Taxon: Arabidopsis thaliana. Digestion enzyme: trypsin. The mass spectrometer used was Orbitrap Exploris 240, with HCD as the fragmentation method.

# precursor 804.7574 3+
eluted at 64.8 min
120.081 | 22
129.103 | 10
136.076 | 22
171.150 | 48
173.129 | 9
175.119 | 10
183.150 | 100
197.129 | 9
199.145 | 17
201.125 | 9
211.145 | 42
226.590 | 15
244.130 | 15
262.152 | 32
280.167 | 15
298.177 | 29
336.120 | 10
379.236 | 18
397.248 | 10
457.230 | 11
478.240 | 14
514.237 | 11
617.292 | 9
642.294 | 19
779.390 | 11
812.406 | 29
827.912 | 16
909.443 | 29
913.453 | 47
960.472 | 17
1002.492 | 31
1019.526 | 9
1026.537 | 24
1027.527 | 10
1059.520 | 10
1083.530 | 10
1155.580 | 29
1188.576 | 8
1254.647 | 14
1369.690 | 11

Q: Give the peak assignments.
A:
- imm Y, 136.076
- a2, 171.150
- internal IS-28, 173.129
- y1, 175.119
- internal PI-28, 183.150
- internal VP, 197.129
- b2, 199.145
- internal IS, 201.125
- internal PI, 211.145
- y2, 262.152
- internal PIS-18, 280.167
- internal PIS, 298.177
- internal YGD, 336.120
- internal VPIS, 397.248
- y8(2+), 457.230
- y4, 514.237
- y5, 642.294
- y7, 812.406
- y15(2+), 827.912
- y16(2+), 909.443
- y8, 913.453
- y18(2+), 1002.492
- y9, 1026.537
- y10, 1155.580
- y11, 1254.647
- y12, 1369.690

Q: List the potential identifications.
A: VVPISVYGDLDVEITGIQHDSR [0.99]

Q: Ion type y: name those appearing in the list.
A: y1, y2, y4, y5, y7, y8, y9, y10, y11, y12, y15, y16 and y18.

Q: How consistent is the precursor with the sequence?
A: Compared with the calculated m/z (804.7517), the error amounts to +7.1 ppm.

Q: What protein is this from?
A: UDP-N-acetylmuramoyl-L-alanyl-D-glutamate--2,6-diaminopimelate ligase MurE homolog, chloroplastic (MURE, F4I3P9), residues 252 to 273 (other genes whose proteins hold it: 3).